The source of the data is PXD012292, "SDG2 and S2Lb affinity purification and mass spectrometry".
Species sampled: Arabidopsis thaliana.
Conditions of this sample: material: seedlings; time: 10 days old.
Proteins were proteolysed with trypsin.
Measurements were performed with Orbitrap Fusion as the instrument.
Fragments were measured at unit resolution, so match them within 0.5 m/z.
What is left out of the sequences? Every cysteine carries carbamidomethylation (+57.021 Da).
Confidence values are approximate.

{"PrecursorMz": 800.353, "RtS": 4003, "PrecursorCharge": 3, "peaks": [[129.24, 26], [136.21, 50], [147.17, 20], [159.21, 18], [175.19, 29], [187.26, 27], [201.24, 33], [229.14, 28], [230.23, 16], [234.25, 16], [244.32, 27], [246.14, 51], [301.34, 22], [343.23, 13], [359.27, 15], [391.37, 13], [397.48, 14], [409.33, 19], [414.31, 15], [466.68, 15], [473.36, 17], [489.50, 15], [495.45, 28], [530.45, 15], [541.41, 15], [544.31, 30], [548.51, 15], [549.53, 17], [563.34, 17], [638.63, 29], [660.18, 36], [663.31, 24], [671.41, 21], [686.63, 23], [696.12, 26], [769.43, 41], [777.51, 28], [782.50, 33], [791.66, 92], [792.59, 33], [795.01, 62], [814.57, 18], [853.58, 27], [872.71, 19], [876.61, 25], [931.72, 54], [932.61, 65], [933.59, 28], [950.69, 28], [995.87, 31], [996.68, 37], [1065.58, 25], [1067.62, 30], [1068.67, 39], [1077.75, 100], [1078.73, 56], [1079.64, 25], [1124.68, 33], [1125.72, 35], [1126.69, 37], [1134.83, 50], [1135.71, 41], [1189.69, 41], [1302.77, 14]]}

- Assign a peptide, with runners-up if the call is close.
  MNYEDFCHIASVCTEQIGPK
Confidence in the match: 0.99

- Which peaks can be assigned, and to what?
  129.24 → y1-H2O
136.21 → imm. Y
147.17 → y1
229.14 → b2-NH3
244.32 → y2
246.14 → b2
301.34 → y3
391.37 → b3-H2O
409.33 → b3
414.31 → y4
549.53 → b8²⁺
671.41 → y6
814.57 → b13²⁺
931.72 → y16²⁺
932.61 → y8
933.59 → y8 iso1
995.87 → y17²⁺
1077.75 → y18²⁺
1134.83 → y19²⁺
1189.69 → y11
1302.77 → y12

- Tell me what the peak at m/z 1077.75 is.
  The annotation at m/z 1077.75 is y18²⁺, which stands for the last 18 residues (YEDFCHIASVCTEQIGPK), charge 2+.

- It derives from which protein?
  Probable serine/threonine-protein phosphatase 2A regulatory subunit B'' subunit TON2 (TON2, Q9FEE2), residues 133 to 152; number of other genes with the same peptide: 2.

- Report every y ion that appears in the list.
  y1, y2, y3, y4, y6, y8, y11, y12, y16, y17, y18 and y19.

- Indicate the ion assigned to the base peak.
  m/z 1077.75 is assigned as y18²⁺, that is, the last 18 residues (YEDFCHIASVCTEQIGPK), charge 2+.